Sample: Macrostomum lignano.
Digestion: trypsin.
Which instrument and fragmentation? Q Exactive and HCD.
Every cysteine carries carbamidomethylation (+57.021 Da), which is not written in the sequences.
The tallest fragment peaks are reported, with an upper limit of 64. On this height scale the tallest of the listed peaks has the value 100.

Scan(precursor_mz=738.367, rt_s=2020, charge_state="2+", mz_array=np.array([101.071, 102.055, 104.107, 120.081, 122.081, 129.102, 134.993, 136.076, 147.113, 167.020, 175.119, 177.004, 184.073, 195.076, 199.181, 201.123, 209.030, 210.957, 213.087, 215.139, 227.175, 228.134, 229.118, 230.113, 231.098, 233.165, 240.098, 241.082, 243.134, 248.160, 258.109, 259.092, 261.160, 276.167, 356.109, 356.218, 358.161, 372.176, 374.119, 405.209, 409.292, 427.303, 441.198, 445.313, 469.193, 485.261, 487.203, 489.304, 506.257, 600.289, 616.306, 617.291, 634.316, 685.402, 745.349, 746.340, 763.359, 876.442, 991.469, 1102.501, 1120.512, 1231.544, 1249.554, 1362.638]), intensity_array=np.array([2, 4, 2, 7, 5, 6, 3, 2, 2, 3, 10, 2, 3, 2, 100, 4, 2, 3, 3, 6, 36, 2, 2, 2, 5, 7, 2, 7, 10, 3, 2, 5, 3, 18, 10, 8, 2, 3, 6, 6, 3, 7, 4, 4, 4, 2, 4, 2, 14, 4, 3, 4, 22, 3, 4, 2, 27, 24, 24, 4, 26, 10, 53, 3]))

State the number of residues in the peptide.
Residue count: 12.

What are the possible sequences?
LIEEDLEQTETR 0.99

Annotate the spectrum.
m/z 101.071: Imm-Q
m/z 102.055: Imm-E
m/z 175.119: y1
m/z 199.181: a2
m/z 201.123: internal DL-CO
m/z 213.087: internal TE-H2O
m/z 215.139: internal IE-CO
m/z 227.175: b2
m/z 229.118: internal DL
m/z 230.113: internal QT
m/z 231.098: internal TE
m/z 240.098: internal EQ-H2O
m/z 241.082: internal EE-H2O
m/z 243.134: internal IE
m/z 258.109: internal EQ
m/z 259.092: internal EE
m/z 276.167: y2
m/z 356.109: internal EED-H2O
m/z 356.218: b3
m/z 358.161: internal EDL
m/z 372.176: internal IEE
m/z 374.119: internal EED
m/z 405.209: y3
m/z 485.261: b4
m/z 487.203: internal IEED
m/z 506.257: y4
m/z 600.289: b5
m/z 616.306: y5-H2O
m/z 617.291: y5-NH3
m/z 634.316: y5
m/z 745.349: y6-H2O
m/z 763.359: y6
m/z 876.442: y7
m/z 991.469: y8
m/z 1102.501: y9-H2O
m/z 1120.512: y9
m/z 1231.544: y10-H2O
m/z 1249.554: y10
m/z 1362.638: y11